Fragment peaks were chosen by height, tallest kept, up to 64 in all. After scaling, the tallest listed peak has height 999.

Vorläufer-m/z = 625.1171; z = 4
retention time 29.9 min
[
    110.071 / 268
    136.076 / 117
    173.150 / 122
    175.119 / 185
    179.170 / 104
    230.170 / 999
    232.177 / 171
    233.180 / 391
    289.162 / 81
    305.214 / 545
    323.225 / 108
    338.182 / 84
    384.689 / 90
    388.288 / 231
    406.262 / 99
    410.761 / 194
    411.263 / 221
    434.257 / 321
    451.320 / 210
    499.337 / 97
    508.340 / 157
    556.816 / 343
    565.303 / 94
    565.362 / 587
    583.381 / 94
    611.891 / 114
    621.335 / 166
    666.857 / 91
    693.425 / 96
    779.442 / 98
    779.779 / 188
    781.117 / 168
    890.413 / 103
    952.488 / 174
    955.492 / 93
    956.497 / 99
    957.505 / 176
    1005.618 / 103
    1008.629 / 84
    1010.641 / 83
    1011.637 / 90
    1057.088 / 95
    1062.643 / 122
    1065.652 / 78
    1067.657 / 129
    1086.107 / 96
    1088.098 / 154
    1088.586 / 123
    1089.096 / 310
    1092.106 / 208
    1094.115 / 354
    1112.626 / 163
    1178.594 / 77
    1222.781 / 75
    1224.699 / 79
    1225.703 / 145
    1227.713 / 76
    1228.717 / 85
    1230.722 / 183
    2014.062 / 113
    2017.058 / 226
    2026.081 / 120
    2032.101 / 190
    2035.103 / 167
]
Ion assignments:
451.320  y1 +K(+304.21)
508.340  y2 +G
565.362  y3 +G
499.337  y4^2 +K(+304.21)
583.381  y6^2 +PA
1222.781  y7 +G
611.891  y7^2
693.425  y8^2 +Y
434.257  b1 +(+304.21)-E
565.303  b2 +M
1112.626  b4 +K(+304.21)D
556.816  b4^2
666.857  b6^2 +YG
406.262  a1
136.076  immonium Y
305.214  tag ion
Best candidate: (+304.21)-EMK(+304.21)DYGPAK(+304.21)GGK(+304.21), 99%
PTMs: a TMTpro tag on the N-terminus, a TMTpro tag on K3, a TMTpro tag on K9 and a TMTpro tag on K12 | Molecular formula: C87[13C]28H189N19[15N]8O30S | Calculated mass: 2496.4517 Da | Error: -4.9 ppm | Share of listed intensity explained: 29% | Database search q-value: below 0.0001 | Taxon: Homo sapiens | Observed mass: 2496.439 Da

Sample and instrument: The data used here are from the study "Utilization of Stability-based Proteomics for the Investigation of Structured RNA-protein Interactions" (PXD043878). The material is from Homo sapiens. The sample: strain: LNCaP; material: nuclear lysate. The enzyme used for digestion was trypsin. Note that the data were acquired on Orbitrap Exploris 480 with HCD fragmentation.